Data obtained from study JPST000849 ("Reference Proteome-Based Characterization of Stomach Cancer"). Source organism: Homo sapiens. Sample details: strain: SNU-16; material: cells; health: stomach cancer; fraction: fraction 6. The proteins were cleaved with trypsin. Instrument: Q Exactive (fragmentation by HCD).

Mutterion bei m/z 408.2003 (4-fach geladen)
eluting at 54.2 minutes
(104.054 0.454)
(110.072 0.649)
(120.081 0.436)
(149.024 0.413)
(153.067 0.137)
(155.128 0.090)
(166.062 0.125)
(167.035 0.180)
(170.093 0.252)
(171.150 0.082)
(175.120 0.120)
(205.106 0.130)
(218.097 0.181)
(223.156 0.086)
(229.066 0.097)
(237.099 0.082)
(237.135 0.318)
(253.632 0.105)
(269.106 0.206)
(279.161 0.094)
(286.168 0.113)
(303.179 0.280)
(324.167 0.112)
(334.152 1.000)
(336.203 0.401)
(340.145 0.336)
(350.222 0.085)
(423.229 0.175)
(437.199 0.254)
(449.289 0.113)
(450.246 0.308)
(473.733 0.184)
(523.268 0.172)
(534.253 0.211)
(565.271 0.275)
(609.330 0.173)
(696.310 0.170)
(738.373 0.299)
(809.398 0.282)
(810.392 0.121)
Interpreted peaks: y1+ at 155.128 | y2+ at 286.168 | y3+ at 423.229 | y5+ at 609.330 | y6+ at 738.373 | b2+ at 269.106 | b3+ at 340.145 | b4+ at 437.199 | b5+ at 534.253 | SVH internal at 324.167 | imm(M) at 104.054 | imm(H) at 110.072
Top candidate: MHAPPINMESVHMK(+8.01) [very high, 99%]
Mods: a heavy SILAC label on K14
Bond coverage: 9 of 13
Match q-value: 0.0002
From protein: Coatomer subunit delta (ARCN1, P48444)
Protein's organism: Homo sapiens
Observed mass: 1628.772 Da
Stretches of unproven order: M1-H2, I6-M8, S10-V11